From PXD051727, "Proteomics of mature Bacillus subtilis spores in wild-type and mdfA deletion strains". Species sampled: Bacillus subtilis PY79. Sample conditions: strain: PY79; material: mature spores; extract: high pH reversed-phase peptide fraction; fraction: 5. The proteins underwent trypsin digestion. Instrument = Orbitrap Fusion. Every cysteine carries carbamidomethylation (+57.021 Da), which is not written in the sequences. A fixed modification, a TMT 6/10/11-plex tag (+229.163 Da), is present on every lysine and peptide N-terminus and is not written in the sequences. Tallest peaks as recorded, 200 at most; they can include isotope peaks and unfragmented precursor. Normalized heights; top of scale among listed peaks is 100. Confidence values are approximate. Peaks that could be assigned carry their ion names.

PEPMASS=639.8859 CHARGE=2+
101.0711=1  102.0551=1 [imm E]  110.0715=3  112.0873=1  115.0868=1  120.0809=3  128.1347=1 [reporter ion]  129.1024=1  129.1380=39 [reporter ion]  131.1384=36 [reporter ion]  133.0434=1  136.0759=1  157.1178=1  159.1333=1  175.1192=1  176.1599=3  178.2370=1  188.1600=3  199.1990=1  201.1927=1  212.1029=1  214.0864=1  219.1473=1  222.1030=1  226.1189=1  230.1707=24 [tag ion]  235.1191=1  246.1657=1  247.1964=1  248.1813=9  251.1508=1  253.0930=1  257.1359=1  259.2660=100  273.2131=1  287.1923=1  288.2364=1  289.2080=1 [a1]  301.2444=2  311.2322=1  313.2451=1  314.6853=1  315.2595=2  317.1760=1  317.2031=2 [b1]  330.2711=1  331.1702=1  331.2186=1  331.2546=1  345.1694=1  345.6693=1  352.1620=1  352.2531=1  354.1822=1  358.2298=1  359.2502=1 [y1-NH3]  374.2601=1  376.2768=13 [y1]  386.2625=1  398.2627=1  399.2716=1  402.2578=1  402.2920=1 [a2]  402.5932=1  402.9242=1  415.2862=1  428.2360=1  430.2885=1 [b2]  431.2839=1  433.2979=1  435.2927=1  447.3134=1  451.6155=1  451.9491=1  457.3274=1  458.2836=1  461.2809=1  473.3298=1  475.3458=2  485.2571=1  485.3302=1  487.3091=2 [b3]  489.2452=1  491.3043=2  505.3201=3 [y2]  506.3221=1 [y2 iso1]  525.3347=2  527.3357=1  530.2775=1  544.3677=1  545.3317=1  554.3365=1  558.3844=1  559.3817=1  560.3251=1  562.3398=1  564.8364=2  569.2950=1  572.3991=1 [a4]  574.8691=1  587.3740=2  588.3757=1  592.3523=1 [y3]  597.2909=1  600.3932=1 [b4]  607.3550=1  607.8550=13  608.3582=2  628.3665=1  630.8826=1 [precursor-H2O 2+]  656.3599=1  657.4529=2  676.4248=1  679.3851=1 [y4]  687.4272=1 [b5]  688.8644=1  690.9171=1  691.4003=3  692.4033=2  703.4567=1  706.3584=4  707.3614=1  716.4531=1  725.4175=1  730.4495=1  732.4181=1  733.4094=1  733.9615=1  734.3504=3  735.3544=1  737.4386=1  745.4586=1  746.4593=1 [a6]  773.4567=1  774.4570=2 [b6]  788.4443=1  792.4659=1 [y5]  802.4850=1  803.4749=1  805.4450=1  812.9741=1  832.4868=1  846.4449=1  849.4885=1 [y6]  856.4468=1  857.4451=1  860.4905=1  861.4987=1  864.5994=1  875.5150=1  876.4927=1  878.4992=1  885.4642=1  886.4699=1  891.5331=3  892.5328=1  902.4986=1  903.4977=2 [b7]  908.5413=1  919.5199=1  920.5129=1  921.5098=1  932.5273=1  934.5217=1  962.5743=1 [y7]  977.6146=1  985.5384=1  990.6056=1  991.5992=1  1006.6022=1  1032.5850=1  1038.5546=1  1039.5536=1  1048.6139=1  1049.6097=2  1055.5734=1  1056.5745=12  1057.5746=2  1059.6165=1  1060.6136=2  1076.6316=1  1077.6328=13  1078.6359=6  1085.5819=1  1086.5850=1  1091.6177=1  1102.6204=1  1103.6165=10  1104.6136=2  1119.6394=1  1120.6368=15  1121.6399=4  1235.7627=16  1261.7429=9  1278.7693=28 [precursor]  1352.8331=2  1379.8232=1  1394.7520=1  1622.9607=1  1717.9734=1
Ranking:
1. SLGLSSEK	probable, 90%
Elemental formula: C50[13C]8H101N11[15N]2O18
Error: -1.9 ppm
Matched intensity: 33%
Cleavages seen: 7 of 7
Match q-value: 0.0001
Measured neutral mass: 1277.757 Da